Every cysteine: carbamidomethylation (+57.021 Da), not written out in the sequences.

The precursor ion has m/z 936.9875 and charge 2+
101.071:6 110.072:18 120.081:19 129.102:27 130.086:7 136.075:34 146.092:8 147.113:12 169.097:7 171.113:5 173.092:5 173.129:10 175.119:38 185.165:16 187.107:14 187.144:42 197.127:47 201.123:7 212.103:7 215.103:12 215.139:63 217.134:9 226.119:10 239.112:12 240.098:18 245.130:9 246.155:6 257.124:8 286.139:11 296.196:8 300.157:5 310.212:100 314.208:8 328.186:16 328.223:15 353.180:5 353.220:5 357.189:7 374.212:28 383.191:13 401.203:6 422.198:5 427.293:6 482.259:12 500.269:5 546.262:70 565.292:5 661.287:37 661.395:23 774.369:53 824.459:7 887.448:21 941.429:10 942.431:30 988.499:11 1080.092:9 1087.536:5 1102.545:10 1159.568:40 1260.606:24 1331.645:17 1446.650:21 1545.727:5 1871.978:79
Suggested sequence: ITIVDATGNTILDGDQAR
Estimated confidence: high
Mods: none
Mass error: +0.8 ppm
Matched intensity: 60%
Precursor neutral mass: 1871.960 Da
Peaks accounted for:
101.071: immonium Q
173.092: int AT
175.119: y1
187.107: int VD-CO
187.144: a2
197.127: b2-H2O
215.103: int VD
215.139: b2
246.155: y2
286.139: int VDA
296.196: int TIV-H2O
310.212: b3-H2O
314.208: int TIV
328.186: int IVD
328.223: b3
357.189: y3-NH3
374.212: y3
427.293: b4
546.262: y5
661.287: y6
774.369: y7
887.448: y8
988.499: y9
1102.545: y10
1159.568: y11
1260.606: y12
1331.645: y13
1545.727: y15

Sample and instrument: Protein cleavage by trypsin. Spectra from Q Exactive. Note that fragments of known charge are reported as if singly charged.